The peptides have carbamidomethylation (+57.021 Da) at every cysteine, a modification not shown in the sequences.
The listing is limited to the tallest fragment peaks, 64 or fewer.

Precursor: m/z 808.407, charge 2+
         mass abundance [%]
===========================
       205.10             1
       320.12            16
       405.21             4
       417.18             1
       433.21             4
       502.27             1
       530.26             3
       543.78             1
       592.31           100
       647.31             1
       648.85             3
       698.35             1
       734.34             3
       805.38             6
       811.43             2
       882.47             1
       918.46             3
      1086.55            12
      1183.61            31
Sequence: GFDLPPALASGSADAAR
How sure: 0.99
Chemical formula: C70H110N20O24; Calculated monoisotopic mass: 1614.8002 Da; Explained intensity: 99%; Bonds covered: 8 of 16; Precursor neutral mass: 1614.799 Da; Order taken from the database: G1-F2, P6-A7, G11-R17
Peak annotations: {"y7": 647.31, "y8": 734.34, "y9": 805.38, "y10": 918.46, "y12": 1086.55, "y12²⁺": 543.78, "y13": 1183.61, "y13²⁺": 592.31, "y14²⁺": 648.85, "b2": 205.10, "b3": 320.12, "b4": 433.21, "b5": 530.26, "b7": 698.35, "b8": 811.43, "b9": 882.47, "a4": 405.21, "a5": 502.27}

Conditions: Conditions of this sample: run type: standard. MS2 fragmentation method: HCD. Material: synthetic peptides.